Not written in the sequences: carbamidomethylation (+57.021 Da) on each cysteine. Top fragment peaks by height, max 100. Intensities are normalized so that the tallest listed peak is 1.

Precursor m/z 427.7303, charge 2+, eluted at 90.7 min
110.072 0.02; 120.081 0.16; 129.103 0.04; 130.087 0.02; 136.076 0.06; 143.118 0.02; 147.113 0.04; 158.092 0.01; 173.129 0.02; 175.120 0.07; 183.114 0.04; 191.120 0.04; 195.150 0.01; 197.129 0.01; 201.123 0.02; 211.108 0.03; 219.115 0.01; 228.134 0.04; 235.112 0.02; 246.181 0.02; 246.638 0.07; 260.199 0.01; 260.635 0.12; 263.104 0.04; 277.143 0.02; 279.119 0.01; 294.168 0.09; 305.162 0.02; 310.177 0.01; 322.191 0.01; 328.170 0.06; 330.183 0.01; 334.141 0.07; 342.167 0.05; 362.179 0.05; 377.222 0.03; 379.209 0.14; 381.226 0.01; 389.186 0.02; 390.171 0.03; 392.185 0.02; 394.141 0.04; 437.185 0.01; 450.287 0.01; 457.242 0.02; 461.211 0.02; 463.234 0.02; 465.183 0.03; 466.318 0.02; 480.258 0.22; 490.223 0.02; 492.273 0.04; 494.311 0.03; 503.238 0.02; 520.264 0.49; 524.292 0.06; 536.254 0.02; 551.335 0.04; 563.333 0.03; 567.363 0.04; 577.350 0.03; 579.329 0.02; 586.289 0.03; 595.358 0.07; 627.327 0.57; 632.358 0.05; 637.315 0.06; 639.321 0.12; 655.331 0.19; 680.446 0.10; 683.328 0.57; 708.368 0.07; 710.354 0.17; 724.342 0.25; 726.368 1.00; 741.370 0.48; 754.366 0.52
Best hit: LNFTGFR (99%)
Molecular formula: C40H59N11O10
Mass error: +1.6 ppm
Cleavages seen: 6 of 6
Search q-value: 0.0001
Measured neutral mass: 853.446 Da
Stretches of unproven order: none
Peak labels:
- 627.327: y5
- 741.370: y6
- 724.342: y6-NH3
- 480.258: y4
- 120.081: imm(F)
- 379.209: y3
- 175.120: y1
- 228.134: b2
- 211.108: b2-NH3
- 463.234: y4-NH3
- 305.162: y2-NH3
- 158.092: y1-NH3
- 322.191: y2

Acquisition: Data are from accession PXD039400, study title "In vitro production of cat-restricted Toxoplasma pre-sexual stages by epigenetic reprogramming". Organisms in this study: Homo sapiens and Toxoplasma gondii RH. Sample conditions: strain: RH AP2XII-1 mAID / AP2XI-2 mAID; material: infected human foreskin fibroblast cells; genotype: AP2XII-1 and AP2XI-2 conditional double knockdown (auxin-inducible degron); treatment: indole-3-acetic acid (AP2 depletion); time: 48 h; medium: DMEM with 10% fetal bovine serum. The digesting enzyme was trypsin. Mass spectrometer: Q Exactive HF.